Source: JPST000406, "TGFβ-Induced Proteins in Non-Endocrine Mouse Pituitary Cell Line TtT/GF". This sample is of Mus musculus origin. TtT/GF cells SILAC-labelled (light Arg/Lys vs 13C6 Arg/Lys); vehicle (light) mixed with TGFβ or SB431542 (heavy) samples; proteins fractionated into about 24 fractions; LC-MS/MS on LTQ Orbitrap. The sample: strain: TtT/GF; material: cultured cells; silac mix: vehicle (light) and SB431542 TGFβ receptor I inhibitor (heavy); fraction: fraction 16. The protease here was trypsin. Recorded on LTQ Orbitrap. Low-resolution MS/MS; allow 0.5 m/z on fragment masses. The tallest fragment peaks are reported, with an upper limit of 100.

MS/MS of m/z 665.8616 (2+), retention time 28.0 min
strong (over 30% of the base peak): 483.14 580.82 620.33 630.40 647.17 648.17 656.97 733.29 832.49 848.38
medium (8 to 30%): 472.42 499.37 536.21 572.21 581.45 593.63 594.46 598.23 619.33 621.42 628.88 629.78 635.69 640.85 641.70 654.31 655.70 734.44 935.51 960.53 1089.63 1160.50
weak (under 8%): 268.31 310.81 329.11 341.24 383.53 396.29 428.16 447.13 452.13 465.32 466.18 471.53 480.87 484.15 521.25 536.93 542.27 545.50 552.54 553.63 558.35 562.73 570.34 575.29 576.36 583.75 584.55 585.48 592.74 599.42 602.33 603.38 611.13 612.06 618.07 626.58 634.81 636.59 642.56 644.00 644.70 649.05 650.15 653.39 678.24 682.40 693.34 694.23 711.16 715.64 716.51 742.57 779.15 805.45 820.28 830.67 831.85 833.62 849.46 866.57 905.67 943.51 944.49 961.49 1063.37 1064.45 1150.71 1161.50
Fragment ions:
396.29 y3+
483.14 y4+
620.33 y5+
733.29 y6+
832.49 y7+
960.53 y8+
1089.63 y9+
1160.50 y10+
580.82 y10++
630.40 y11++
499.37 b5+
598.23 b6+
848.38 b8+
935.51 b9+
1063.37 b10+
466.18 y4-NH3+
602.33 y5-H2O+
536.21 y9-H2O++
693.34 b7-H2O+
694.23 b7-NH3+
656.97 precursor-H2O++
484.15 y4+ isotope
599.42 b6+ isotope
603.38 y5-H2O+ isotope
621.42 y5+ isotope
734.44 y6+ isotope
833.62 y7+ isotope
849.46 b8+ isotope
961.49 y8+ isotope
1161.50 y10+ isotope
Candidates:
* AVAEQVLHSQSR(+6.02) | 99%
PTMs: a heavy SILAC label on R12
Molecular formula: C49[13C]6H93N19O19
Explained intensity: 57%
Backbone bonds with an ion: 10 of 11
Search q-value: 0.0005
Protein match: OTU domain-containing protein 4 (Otud4, B2RRE7)
Location: 49-60
Organism: Mus musculus
Neutral mass: 1329.709 Da
Order not fixed by the main ion series: S11-R12